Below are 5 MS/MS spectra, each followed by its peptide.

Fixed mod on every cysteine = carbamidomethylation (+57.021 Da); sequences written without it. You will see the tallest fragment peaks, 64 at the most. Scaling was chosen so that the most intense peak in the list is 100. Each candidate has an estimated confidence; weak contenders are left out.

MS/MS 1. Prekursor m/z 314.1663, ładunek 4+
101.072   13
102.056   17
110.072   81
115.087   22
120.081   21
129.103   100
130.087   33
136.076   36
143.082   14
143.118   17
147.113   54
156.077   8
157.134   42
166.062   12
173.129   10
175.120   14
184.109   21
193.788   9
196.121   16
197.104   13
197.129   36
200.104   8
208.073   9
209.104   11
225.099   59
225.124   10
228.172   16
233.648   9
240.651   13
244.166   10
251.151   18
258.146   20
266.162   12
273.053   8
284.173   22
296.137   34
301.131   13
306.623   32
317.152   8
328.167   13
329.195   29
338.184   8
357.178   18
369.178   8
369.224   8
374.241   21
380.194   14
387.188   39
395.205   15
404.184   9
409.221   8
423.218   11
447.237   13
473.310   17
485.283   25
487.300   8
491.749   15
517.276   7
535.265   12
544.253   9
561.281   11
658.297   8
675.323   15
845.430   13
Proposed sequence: ALSHAVNNYHK
Estimated confidence: confident, 99%
Lower-ranked matches: none
Share of listed intensity explained: 47% | Stretches of unproven order: A1-L2, A5-V6
Fragment annotation: {"129.103": "y1-H2O", "110.072": "imm(H)", "147.113": "y1", "157.134": "a2", "136.076": "imm(Y)", "296.137": "internal SHA", "130.087": "y1-NH3", "284.173": "y2", "357.178": "y9^3", "395.205": "b8-H2O^2", "675.323": "y5", "491.749": "y8^2", "447.237": "y3", "845.430": "y7", "328.167": "y8^3", "535.265": "y9^2", "266.162": "y2-H2O", "423.218": "y7^2", "561.281": "y4", "244.166": "a3", "544.253": "y4-NH3", "658.297": "y5-NH3", "338.184": "b7-H2O^2", "409.221": "b4"}

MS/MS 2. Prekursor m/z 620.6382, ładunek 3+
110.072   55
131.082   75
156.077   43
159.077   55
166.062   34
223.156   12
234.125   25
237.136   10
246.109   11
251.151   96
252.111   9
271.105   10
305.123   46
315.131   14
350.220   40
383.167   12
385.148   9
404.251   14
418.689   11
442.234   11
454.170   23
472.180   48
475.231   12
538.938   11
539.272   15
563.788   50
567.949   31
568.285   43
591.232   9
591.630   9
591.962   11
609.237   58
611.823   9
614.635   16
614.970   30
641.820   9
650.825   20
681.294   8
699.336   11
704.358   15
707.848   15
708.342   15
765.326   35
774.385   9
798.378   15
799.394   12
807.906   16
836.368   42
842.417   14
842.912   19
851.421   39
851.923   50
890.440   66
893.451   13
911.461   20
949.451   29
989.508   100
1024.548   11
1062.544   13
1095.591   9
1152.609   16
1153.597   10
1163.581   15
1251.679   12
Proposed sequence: SASSLNHTILAGVHSNDH
Estimated confidence: confident, 99%
Lower-ranked matches: none
Share of listed intensity explained: 68% | Stretches of unproven order: S4-L5
Fragment annotation: {"131.082": "a2", "609.237": "y5", "110.072": "imm(H)", "159.077": "b2", "851.923": "y16^2+i", "472.180": "y4", "305.123": "y5^2", "156.077": "y1", "568.285": "y16^3+i", "836.368": "y8", "851.421": "y16^2", "765.326": "y7", "567.949": "y16^3", "614.970": "prec-NH3^3", "949.451": "y9", "454.170": "y4-H2O", "650.825": "y12^2", "911.461": "b9", "842.912": "y16-NH3^2", "614.635": "prec-H2O^3", "1152.609": "b12", "807.906": "y15^2", "1163.581": "y11", "707.848": "y13^2", "798.378": "b8", "539.272": "y15^3+i", "315.131": "b4-H2O", "842.417": "y16-H2O^2", "1062.544": "y10", "893.451": "b9-H2O", "383.167": "y7^2", "799.394": "y15-NH3^2", "1251.679": "b13", "475.231": "y9^2", "591.962": "y17^3+i", "538.938": "y15^3", "246.109": "b3", "418.689": "y8^2", "1024.548": "b10", "699.336": "y13-NH3^2", "237.136": "internal VH", "271.105": "y2", "252.111": "internal NH", "385.148": "y3", "591.232": "y5-H2O", "1095.591": "b11", "591.630": "y17^3", "641.820": "y12-H2O^2"}

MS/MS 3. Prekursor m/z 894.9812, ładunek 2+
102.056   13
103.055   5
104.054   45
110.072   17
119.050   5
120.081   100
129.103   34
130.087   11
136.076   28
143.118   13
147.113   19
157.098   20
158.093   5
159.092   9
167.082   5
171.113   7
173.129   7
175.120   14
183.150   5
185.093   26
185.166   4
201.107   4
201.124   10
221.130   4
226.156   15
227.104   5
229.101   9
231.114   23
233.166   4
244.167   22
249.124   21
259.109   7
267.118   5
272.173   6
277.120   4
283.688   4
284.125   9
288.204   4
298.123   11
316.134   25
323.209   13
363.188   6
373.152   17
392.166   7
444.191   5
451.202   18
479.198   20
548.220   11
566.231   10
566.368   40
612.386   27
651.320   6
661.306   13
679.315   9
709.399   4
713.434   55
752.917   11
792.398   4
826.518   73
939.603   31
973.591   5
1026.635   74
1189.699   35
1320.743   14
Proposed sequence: [Carbamyl]-ALGSPMYSIITPNILR
Estimated confidence: fairly confident, 90%
Lower-ranked matches: none
Share of listed intensity explained: 44% | Stretches of unproven order: A1-G3, P12-I14
Fragment annotation: {"1026.635": "y9", "826.518": "y7", "713.434": "y6", "104.054": "imm(M)", "1189.699": "y10", "939.603": "y8", "136.076": "imm(Y)", "612.386": "y5", "316.134": "internal SPM", "479.198": "internal SPMY", "1320.743": "y11", "175.120": "y1", "298.123": "internal SPM-H2O", "752.917": "y13^2", "392.166": "internal PMY", "158.093": "y1-NH3", "709.399": "y12^2", "288.204": "y2"}

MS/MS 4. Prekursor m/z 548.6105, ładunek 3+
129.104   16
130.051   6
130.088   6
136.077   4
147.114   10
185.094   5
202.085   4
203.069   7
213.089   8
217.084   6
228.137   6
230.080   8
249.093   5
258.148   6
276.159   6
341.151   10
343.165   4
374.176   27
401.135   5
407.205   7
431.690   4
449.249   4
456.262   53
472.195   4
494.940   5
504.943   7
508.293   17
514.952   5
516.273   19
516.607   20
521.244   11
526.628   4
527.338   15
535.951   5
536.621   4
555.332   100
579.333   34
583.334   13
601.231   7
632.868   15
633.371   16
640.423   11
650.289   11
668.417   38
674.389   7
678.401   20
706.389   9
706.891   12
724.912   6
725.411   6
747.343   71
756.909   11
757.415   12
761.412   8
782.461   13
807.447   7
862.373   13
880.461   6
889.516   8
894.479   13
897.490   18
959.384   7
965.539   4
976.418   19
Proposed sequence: RVAEVLNDPENMEK
Estimated confidence: confident, 99%
Lower-ranked matches: none
Share of listed intensity explained: 62% | Stretches of unproven order: R1-E4
Fragment annotation: {"555.332": "b5", "747.343": "y6", "456.262": "b4", "668.417": "b6", "374.176": "y6^2", "976.418": "y8", "897.490": "b8", "129.104": "y1-H2O", "527.338": "a5", "862.373": "y7", "782.461": "b7", "650.289": "y5", "521.244": "y4", "640.423": "a6", "341.151": "internal PEN", "147.114": "y1", "230.080": "internal ND", "213.089": "internal DP", "959.384": "y8-NH3", "407.205": "y3", "130.088": "y1-NH3", "228.137": "internal LN", "258.148": "y2-H2O", "276.159": "y2", "880.461": "b8-NH3", "185.094": "internal DP-CO", "343.165": "internal LND", "472.195": "internal PENM", "449.249": "b8^2", "202.085": "internal ND-CO", "431.690": "y7^2"}

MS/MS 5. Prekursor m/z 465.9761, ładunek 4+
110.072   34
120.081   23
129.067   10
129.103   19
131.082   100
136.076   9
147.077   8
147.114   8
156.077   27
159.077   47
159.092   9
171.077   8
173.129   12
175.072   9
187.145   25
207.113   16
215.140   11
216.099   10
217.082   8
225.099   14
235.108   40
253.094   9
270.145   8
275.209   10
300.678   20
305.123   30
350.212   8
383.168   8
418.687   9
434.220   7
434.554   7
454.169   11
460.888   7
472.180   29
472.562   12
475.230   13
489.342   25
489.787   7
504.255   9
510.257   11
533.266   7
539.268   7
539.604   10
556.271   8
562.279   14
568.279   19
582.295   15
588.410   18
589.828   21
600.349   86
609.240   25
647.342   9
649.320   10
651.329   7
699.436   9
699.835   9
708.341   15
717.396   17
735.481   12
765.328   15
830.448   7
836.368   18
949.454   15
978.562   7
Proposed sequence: SASSLN[Deamidated]HTILAGVHSNDH
Estimated confidence: confident, 99%
Lower-ranked matches: none
Share of listed intensity explained: 54% | Stretches of unproven order: S1-A2, T8-I9, G12-V13, S15-D17
Fragment annotation: {"131.082": "a2", "159.077": "b2", "110.072": "imm(H)", "305.123": "y5^2", "472.180": "y4", "156.077": "y1", "187.145": "internal TI-CO", "609.240": "y5", "568.279": "y16^3", "836.368": "y8", "708.341": "y13^2", "765.328": "y7", "582.295": "y11^2", "949.454": "y9", "225.099": "internal HS", "475.230": "y9^2", "472.562": "y13^3", "454.169": "y4-H2O", "215.140": "internal TI", "510.257": "y14^3", "539.604": "y15^3+i", "129.067": "internal AG", "253.094": "y2-H2O", "418.687": "y8^2", "175.072": "internal SS", "383.168": "y7^2", "147.077": "internal SS-CO", "434.554": "y12^3+i", "539.268": "y15^3", "434.220": "y12^3"}

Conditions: Species sampled: Homo sapiens. Fragmented using HCD.